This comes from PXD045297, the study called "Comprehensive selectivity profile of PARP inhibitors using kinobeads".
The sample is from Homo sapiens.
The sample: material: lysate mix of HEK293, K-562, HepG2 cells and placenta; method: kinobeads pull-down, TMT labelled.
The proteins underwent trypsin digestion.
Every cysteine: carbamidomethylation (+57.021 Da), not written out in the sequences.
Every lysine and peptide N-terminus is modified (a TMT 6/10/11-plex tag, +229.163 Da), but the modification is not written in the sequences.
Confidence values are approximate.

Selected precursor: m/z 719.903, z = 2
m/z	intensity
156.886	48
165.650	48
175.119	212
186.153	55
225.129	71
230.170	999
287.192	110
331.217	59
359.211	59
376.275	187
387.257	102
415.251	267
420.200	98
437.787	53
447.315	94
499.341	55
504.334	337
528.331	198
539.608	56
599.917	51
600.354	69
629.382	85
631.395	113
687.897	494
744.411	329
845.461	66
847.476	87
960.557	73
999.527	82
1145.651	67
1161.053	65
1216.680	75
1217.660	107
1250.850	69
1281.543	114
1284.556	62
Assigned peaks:
230.17 cleaved tag
287.19 b1
376.28 y1
387.26 a2
415.25 b2
447.32 y2
528.33 b3
629.38 b4
631.40 y4-CH4SO
744.41 b5
845.46 b6
847.48 y6-CH4SO
960.56 y7-CH4SO
999.53 b8-CH4SO
Candidate peptides:
1. GQLTDTM[Oxidation]AK [confident]
Chemical formula: C55[13C]8H109N13[15N]2O20S; Explained intensity: 55%; Bond coverage: 8 of 8; Cleavage: one end was not made by the enzyme